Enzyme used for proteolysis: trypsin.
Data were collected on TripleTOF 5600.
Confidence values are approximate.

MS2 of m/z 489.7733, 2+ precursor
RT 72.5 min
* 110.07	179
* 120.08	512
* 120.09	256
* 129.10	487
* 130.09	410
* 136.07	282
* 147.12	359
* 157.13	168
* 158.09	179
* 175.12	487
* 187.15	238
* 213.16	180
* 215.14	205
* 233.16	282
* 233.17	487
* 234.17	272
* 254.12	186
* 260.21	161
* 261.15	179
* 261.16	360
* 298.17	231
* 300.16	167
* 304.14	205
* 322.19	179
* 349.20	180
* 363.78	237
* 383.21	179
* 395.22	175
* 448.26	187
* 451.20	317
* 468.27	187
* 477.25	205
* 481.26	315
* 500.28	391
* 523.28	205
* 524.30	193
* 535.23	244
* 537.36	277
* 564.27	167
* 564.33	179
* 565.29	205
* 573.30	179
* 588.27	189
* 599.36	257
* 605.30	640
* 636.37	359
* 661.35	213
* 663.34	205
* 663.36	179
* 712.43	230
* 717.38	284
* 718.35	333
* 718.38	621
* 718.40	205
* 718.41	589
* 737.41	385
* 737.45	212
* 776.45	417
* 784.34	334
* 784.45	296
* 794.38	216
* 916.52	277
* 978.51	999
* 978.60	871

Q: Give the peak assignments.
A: [(175.12, "y1"), (477.25, "y4"), (605.30, "y5"), (718.38, "y6"), (261.16, "b2"), (717.38, "b6"), (158.09, "y1-NH3"), (588.27, "y5-NH3"), (233.16, "a2"), (481.26, "precursor-NH3++"), (120.08, "immonium F"), (718.40, "b6 M+1")]

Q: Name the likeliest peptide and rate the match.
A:
1) FLIQQSSR [very high, 99%]

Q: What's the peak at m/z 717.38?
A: m/z 717.38 = b6; the first 6 residues (FLIQQS), charge 1+.